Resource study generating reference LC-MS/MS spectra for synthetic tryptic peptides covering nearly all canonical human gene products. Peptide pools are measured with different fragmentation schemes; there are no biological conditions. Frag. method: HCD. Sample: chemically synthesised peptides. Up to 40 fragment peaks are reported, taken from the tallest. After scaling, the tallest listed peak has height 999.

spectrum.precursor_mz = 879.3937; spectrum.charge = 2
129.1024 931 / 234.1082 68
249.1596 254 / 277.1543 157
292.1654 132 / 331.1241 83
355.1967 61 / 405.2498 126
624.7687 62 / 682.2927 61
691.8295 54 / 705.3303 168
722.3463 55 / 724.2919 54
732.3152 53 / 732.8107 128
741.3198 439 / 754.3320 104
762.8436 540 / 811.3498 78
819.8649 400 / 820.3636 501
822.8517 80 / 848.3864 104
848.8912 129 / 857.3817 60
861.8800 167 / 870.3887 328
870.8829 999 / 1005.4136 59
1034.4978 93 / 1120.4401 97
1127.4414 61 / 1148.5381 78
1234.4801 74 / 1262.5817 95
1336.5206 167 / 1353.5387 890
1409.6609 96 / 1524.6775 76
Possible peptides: {"LYKPEKC(cam)DNNFDNT": "almost certain"}
Chemical formula: C75H112N20O27S | Calculated monoisotopic mass: 1756.7726 Da | Backbone bonds with an ion: 10 of 13 | Order not shown by the fragments: P4-E5, K6-D8
Labelled peaks: y2 234.1082; y6 724.2919; y9 1127.4414; y11 1353.5387; y12^2 741.3198; y13^2 822.8517; b2 277.1543; b3 405.2498; b8 1034.4978; b9 1148.5381; b10 1262.5817; b11 1409.6609; b11^2 705.3303; b12 1524.6775; b12^2 762.8436; b13^2 819.8649; y3-18 331.1241; y11-17 1336.5206; y12-18^2 732.3152; y12-17^2 732.8107; b12-17^2 754.3320; b13-17^2 811.3498; a2 249.1596; precursor-18^2 870.3887; precursor-17^2 870.8829; internal YK 292.1654; internal KPE 355.1967; b13^2 13C 820.3636